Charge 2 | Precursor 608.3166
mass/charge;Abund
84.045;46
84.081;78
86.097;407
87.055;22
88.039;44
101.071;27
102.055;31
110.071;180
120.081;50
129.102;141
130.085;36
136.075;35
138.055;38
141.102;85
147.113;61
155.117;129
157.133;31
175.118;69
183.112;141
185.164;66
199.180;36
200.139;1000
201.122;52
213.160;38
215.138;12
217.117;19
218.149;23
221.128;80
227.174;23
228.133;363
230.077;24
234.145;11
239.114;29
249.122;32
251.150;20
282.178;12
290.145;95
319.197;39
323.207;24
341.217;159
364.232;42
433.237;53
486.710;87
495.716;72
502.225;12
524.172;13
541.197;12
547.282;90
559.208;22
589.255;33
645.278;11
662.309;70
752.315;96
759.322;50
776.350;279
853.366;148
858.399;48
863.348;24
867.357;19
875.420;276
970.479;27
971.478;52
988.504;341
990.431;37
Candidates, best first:
1. NILVNDNNTAK, 90%
Elemental formula: C50H86N16O19
Monoisotopic mass: 1214.6255 Da
Precursor mass error: -5.6 ppm
Share of listed intensity explained: 67%
Cleavages seen: 9 of 10
Protein match: Tyrosine-protein kinase (MEDL_5150, A0A8S3PZU0)
Species: Mytilus edulis
Order taken from the database: N1-I2
Fragment assignments:
200.139,a2
86.097,L/I immonium
228.133,b2
988.504,y9
776.350,y7
875.420,y8
341.217,b3
129.102,y1-H2O
547.282,y5
84.081,K-NH3 immonium
662.309,y6
185.164,int. LV-CO
147.113,y1
433.237,y4
201.122,y2-NH3
971.478,y9-NH3
759.322,y7-NH3
858.399,y8-NH3
88.039,D immonium
319.197,y3
213.160,int. LV
130.085,y1-NH3
230.077,int. ND
323.207,b3-H2O
218.149,y2
87.055,a1
645.278,y6-NH3
Probable co-eluting peptide: LLHTYSPDDR/2 at m/z 608.80, with y1 175.118, b2 227.174, y2 290.145, b3 364.232, y4 502.225, y5 589.255, y6 752.315, y7 853.366, y8 990.431

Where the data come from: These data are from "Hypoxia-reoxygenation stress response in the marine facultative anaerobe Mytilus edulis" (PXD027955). Sample from Mytilus edulis. The sample: material: digestive gland mitochondria; extract: phosphoprotein enrichment; treatment: hypoxia-reoxygenation (10 min anoxia, 15 min reoxygenation). The sample was digested using trypsin. Acquired on Q Exactive.